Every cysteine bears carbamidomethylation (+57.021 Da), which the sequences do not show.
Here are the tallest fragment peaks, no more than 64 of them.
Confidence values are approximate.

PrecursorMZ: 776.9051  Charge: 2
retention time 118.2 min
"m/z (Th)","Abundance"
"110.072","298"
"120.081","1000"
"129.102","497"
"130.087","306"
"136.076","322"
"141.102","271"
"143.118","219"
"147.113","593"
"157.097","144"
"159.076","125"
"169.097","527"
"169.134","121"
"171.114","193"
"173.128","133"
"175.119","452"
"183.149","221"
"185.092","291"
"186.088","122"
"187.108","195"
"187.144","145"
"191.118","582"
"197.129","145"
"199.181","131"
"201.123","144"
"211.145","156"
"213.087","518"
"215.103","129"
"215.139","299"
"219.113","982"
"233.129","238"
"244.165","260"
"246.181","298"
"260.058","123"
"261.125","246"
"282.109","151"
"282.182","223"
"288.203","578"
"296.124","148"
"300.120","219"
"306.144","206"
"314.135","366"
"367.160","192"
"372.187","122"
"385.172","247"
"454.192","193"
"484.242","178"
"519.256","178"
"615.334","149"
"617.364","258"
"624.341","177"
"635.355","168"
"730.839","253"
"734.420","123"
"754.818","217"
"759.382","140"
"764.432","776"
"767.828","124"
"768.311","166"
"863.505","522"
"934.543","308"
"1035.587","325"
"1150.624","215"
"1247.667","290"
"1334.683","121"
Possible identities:
1. FASPDTAVFSNAVVK (99%)
Molecular formula: C71H109N17O22 | Calculated mass: 1551.7933 Da | Precursor error: +1.5 ppm | Cleavages seen: 10 of 14 | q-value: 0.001 | Measured neutral mass: 1551.796 Da
Peak assignments: {"immonium F": 120.081, "y1-H2O": 129.102, "y1-NH3": 130.087, "int AV-CO": 143.118, "y1": 147.113, "int SP-CO": 157.097, "int AS": 159.076, "int AV": 171.114, "int SP": 185.092, "int NA": 186.088, "a2": 191.118, "int PD": 213.087, "b2": 219.113, "y2": 246.181, "int SPD-H2O": 282.109, "int PDT-H2O": 296.124, "int SPD": 300.120, "b3": 306.144, "int PDT": 314.135, "int SNAV": 372.187, "int PDTA": 385.172, "int PDTAV": 484.242, "y12-H2O 2+": 615.334, "y6": 617.364, "y12 2+": 624.341, "y7": 764.432, "y8": 863.505, "y9": 934.543, "y10": 1035.587, "y11": 1150.624, "y12": 1247.667, "y13": 1334.683}

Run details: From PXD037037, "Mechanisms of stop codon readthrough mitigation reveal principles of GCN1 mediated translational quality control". Organisms in this study: Caenorhabditis elegans and Homo sapiens. Peptides were generated by digestion with trypsin. MS instrument: Q Exactive HF | fragmentation: HCD.